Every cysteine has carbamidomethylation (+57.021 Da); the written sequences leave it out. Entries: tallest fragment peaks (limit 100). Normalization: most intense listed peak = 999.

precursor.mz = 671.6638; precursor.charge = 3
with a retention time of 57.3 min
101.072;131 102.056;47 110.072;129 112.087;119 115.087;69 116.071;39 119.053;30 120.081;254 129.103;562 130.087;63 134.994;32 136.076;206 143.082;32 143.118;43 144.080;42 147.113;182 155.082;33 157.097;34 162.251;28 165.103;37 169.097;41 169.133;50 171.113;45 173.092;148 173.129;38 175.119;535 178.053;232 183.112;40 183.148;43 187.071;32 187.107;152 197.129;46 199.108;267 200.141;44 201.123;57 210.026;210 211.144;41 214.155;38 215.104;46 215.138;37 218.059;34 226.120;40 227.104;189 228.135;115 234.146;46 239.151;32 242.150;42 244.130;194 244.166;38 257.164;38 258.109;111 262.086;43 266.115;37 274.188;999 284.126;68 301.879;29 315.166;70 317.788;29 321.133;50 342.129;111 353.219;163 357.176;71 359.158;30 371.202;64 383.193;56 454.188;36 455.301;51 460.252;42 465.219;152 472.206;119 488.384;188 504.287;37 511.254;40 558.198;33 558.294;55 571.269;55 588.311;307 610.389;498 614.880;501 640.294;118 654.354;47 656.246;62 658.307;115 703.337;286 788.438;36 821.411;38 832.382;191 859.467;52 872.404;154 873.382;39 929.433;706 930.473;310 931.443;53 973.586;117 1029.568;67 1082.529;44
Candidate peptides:
1) EATVQEVDVIPEDGAADVR, very high
Mods: none; Molecular formula: C84H137N23O34; Calculated monoisotopic mass: 2011.9698 Da; Share of listed intensity explained: 41%; Cleavages seen: 9 of 18; Protein match: Putative GTP-binding protein 6 (GTPBP6, O43824); Residues: 481-499
Fragment ions: 101.07 immonium Q; 102.06 a1; 112.09 immonium R-NH3; 173.09 a2; 175.12 y1; 257.16 y2-NH3; 258.11 internal AAD; 274.19 y2; 284.13 b3-H2O; 342.13 internal PED; 357.18 internal VQE; 371.20 y3-H2O; 383.19 b4-H2O; 460.25 y4; 465.22 y9 2+; 472.21 internal QEVD; 511.25 b5-H2O; 588.31 y6; 640.29 b6-H2O; 658.31 b6; 703.34 y7; 832.38 y8; 872.40 b8; 929.43 y9

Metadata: The sample was sourced from Homo sapiens. Recorded for this sample: material: colon tissue; method: LC-MS/MS, Q Exactive HF. Proteins were digested with trypsin. Precursors were fragmented using HCD.